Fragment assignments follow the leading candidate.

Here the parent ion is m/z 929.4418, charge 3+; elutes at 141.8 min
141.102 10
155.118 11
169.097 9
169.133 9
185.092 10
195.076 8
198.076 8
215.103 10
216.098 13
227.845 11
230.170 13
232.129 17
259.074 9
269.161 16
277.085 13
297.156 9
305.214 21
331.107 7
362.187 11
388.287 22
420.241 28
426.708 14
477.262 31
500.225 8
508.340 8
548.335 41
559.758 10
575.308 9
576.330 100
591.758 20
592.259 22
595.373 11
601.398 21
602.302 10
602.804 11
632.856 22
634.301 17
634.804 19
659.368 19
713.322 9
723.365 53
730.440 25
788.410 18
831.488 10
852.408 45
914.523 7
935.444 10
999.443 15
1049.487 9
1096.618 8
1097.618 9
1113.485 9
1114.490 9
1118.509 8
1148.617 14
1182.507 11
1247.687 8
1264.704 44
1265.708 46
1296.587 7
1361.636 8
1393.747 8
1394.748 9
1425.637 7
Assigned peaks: 232.129 (y_2 +NV) | 1096.618 (y_7) | 1264.704 (y_9 +PA) | 632.856 (y_9++) | 1393.747 (y_10 +E) | 420.241 (b_1 +[+304.2071]-D) | 477.262 (b_2 +G) | 576.330 (b_3 +V) | 723.365 (b_4 +M[+15.9949]) | 852.408 (b_5 +E) | 999.443 (b_6 +M[+15.9949]) | 1113.485 (b_7 +N) | 215.103 (y_2-NH3) | 1247.687 (y_9-NH3) | 659.368 (b_4-CH4SO) | 788.410 (b_5-CH4SO) | 935.444 (b_6-CH4SO) | 1049.487 (b_7-CH4SO) | 1182.507 (b_8-H3PO4) | 548.335 (a_3) | 141.102 (PA-CO internal) | 169.097 (PA internal) | 216.098 (TN internal) | 259.074 (M[+15.9949]E-H2O internal) | 277.085 (M[+15.9949]E internal) | 601.398 (PAK[+304.2071] internal) | 730.440 (EPAK[+304.2071] internal) | 831.488 (PAK[+304.2071]ET internal) | 305.214 (tag ion) | 1097.618 (y_7 iso1) | 1114.490 (b_7 iso1) | 1265.708 (y_9 iso1) | 1394.748 (y_10 iso1)
Peptide matches: {"[+304.2071]-DGVM[+15.9949]EM[+15.9949]NS[+79.9663]IEPAK[+304.2071]ETTTNV": "99%"}
Calculated mass: 2785.3048 Da
Error: -0.4 ppm
Matched intensity: 67%
Bonds covered: 11 of 18
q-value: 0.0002
Stretches of unproven order: S8-I9, P11-A12, K13-T17, N18-V19

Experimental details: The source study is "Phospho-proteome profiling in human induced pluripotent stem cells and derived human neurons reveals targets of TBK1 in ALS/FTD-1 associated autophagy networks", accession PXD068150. The sample originates from Homo sapiens. Experimental condition: method: TMTpro 18-plex, Orbitrap HCD MS2. Digestion: trypsin. Peptide fragmentation: HCD.